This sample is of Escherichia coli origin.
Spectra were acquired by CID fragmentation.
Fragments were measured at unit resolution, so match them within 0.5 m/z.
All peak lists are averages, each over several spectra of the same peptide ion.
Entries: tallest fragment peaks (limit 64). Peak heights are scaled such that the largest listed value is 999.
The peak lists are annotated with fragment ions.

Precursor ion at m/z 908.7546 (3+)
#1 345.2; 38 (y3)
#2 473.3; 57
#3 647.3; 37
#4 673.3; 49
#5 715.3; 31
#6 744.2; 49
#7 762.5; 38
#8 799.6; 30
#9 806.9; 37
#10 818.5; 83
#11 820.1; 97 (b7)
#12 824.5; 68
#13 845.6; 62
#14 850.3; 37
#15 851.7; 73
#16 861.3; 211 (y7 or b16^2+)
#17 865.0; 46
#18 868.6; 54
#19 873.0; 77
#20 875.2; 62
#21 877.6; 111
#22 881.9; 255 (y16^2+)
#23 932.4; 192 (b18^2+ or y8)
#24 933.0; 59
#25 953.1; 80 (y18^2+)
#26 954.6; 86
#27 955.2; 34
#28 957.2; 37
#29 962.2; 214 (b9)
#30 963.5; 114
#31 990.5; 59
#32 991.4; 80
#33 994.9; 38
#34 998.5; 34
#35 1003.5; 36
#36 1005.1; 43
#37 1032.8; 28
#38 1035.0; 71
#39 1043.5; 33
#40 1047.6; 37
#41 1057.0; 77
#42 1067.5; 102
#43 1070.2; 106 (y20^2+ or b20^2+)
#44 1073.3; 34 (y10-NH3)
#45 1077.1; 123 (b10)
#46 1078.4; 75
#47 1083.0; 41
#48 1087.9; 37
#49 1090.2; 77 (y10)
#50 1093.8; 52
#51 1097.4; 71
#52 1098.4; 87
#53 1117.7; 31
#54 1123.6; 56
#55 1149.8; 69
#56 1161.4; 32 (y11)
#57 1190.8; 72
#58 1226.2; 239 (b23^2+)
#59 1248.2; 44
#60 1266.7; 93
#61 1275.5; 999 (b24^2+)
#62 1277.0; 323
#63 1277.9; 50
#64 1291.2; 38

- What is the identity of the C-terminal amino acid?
  Residue: arginine (R).

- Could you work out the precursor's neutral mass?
  2723.242 Da, which is the difference m/z − 1.00728 multiplied by 3.

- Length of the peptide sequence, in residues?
  25 amino acid residues.

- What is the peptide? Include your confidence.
  - EVVEEAYAADPEM(ox)IASAAC(cam)DIQAVR: 99%

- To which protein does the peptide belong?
  Serine acetyltransferase (cysE, P0A9D4), residues 65 to 89.

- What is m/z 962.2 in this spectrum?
  m/z 962.2 is identified as b9, representing the first 9 residues (EVVEEAYAA), charge 1+.